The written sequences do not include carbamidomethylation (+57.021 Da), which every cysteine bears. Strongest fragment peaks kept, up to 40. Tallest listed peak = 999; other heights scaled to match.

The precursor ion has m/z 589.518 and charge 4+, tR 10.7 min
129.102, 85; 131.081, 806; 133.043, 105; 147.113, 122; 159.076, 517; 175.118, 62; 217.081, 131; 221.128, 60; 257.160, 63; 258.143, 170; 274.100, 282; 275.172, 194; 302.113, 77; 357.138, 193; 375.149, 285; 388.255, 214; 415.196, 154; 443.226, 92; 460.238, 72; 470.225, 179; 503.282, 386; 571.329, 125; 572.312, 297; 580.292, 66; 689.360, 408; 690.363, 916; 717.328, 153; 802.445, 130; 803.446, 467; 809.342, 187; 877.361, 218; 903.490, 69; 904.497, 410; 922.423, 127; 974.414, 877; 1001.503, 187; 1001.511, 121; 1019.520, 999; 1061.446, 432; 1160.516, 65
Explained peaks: y1 175.118; y5 717.328; y6 877.361; y7 974.414; y8 1061.446; y9 1160.516; b2 159.076; b8 809.342; b9 922.423; a2 131.081; immonium C(cam) 133.043
Peptide call: SASPHDVDLCLVSPCEFEHR [90%]
Mods: only the fixed ones
Share of listed intensity explained: 34%
Bonds covered: 9 of 19
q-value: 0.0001
Precursor neutral mass: 2354.043 Da
Residues whose order the peaks leave open: S1-A2, S3-D8, C10-L11, E16-H19

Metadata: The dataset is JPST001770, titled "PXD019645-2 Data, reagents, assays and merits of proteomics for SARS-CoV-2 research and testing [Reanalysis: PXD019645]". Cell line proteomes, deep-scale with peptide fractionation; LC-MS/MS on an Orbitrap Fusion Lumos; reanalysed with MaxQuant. The sample was digested using trypsin. MS used: Orbitrap Fusion Lumos.